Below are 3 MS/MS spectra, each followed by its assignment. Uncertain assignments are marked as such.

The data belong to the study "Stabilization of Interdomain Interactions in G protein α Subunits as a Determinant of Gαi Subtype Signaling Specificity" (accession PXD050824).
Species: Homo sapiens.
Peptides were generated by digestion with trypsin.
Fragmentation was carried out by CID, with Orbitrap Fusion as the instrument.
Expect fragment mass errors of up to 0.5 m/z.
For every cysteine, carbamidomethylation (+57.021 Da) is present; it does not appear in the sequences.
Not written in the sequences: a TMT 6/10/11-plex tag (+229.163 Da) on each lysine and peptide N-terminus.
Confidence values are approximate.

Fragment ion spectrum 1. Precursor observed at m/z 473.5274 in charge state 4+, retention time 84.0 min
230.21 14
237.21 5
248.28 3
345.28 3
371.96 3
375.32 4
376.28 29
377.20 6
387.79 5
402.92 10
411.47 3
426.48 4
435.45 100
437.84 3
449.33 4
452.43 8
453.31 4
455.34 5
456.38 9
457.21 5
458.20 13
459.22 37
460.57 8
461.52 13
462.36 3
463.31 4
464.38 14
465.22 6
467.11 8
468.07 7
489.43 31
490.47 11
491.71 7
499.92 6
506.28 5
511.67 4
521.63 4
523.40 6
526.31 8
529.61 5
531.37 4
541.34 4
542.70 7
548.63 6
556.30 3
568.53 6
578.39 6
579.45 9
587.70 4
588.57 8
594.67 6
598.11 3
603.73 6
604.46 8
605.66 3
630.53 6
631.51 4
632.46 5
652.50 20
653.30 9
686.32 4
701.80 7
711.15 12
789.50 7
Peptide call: no reliable match

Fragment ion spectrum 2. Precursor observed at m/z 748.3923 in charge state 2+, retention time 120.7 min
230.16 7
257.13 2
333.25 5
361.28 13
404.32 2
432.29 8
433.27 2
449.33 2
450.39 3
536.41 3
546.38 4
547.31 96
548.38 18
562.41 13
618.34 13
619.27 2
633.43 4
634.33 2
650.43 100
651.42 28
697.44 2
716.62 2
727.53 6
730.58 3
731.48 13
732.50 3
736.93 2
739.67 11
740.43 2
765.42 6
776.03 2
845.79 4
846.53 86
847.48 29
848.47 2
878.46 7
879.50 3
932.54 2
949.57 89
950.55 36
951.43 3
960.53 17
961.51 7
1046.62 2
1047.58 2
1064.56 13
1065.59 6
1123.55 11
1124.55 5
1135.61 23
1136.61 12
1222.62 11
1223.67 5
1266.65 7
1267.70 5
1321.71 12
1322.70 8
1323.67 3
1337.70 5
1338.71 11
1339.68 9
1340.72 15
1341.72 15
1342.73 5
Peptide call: not identified

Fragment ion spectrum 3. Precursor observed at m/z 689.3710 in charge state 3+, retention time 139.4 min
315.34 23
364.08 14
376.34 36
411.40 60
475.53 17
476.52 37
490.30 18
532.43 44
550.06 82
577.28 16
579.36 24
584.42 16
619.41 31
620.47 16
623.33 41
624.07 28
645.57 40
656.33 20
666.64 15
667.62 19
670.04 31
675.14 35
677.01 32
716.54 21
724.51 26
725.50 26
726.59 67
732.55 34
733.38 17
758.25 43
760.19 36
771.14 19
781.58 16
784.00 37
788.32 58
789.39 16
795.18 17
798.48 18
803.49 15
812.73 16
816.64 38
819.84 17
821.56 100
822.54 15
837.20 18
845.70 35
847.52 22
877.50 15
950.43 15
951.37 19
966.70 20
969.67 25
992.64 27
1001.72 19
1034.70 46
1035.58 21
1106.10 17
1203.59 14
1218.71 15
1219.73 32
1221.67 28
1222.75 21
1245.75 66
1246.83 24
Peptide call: no reliable match